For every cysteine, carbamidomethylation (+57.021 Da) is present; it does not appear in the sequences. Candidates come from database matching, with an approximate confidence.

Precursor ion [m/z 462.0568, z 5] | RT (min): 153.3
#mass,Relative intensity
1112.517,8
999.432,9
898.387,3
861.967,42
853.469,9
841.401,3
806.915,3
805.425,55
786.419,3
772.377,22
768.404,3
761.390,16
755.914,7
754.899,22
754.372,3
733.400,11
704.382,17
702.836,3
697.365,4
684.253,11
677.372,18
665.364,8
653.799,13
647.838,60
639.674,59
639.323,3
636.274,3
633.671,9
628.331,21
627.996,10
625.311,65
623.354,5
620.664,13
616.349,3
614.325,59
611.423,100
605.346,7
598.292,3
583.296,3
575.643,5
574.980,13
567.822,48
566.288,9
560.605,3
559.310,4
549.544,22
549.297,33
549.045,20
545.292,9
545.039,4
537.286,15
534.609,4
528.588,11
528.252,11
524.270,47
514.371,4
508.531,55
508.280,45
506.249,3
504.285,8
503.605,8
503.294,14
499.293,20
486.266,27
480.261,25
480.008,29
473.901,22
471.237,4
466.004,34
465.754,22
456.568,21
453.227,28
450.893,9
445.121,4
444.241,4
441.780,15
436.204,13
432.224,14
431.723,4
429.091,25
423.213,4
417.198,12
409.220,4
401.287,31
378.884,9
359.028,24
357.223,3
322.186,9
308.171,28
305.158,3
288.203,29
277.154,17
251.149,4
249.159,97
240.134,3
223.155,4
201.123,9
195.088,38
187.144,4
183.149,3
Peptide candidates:
1) LYIGHLTTLCHDRDPLILR (confidence 99%)
Calculated mass: 2305.2365 Da; Bonds covered: 15 of 18; Species: Homo sapiens; Observed mass: 2305.248 Da
What each peak is:
y5	611.423
a2	249.159
y10^2	647.838
y16^3	639.674
y13^2	805.425
y9^2	567.822
y14^2	861.967
internal GH	195.088
y3	401.287
y2	288.203
internal IGH	308.171
y12^2	754.899
y8^2	499.293
y17^3	677.372
b2	277.154
y11^2	704.382
y13^3	537.286
y7^2	441.780
y10^3	432.224
y15^3	620.664
y14^3	574.980
y9^3	378.884
y12^3	503.605
internal HL-CO	223.155
internal GHLT	409.220
internal HL	251.149
internal YIGH	471.237
y9-NH3^2	559.310
y4	514.371
y10-NH3^2	639.323
b15^3	598.292

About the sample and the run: organism=Homo sapiens. The sample: material: cell lysate tryptic digest; method: 1D RP UHPLC-MS/MS, 360 min gradient. Digestion protease: trypsin. Peptides were fragmented with HCD.